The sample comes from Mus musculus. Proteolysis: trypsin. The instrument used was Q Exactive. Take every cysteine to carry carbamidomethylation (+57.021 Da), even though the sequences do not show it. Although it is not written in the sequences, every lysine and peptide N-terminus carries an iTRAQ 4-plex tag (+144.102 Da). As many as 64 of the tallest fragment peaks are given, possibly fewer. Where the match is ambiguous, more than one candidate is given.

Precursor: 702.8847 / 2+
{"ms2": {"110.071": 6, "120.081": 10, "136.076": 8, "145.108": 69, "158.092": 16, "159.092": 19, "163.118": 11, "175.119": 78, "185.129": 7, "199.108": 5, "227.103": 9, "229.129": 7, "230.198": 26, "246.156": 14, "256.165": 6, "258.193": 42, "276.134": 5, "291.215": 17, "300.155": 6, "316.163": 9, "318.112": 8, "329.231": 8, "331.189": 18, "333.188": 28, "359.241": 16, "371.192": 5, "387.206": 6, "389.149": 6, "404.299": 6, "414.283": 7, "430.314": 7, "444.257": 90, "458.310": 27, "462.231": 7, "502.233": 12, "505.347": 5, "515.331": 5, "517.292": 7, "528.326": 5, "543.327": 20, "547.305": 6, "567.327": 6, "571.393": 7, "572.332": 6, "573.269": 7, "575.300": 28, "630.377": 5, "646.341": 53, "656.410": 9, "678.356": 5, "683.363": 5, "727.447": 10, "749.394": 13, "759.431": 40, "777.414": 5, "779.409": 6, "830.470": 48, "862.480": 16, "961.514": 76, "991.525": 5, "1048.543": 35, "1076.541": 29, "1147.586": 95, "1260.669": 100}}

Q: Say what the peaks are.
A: 175.12 is y1 +R | 246.16 is y2 +A | 333.19 is y3 +S | 462.23 is y4 +E | 961.51 is y9 | 1076.54 is y10 +D | 1147.59 is y11 +A | 258.19 is b1 +L | 329.23 is b2 +A | 444.26 is b3 +D | 575.30 is b4 +M | 646.34 is b5 +A | 158.09 is y1-NH3 | 229.13 is y2-NH3 | 316.16 is y3-NH3 | 230.20 is a1 | 547.31 is a4 | 185.13 is int. AL | 256.17 is int. ALA | 318.11 is int. ADM | 387.21 is int. MALA | 389.15 is int. ADMA | 145.11 is whole tag

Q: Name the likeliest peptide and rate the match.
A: LADMALALESAR
Probability correct: 99%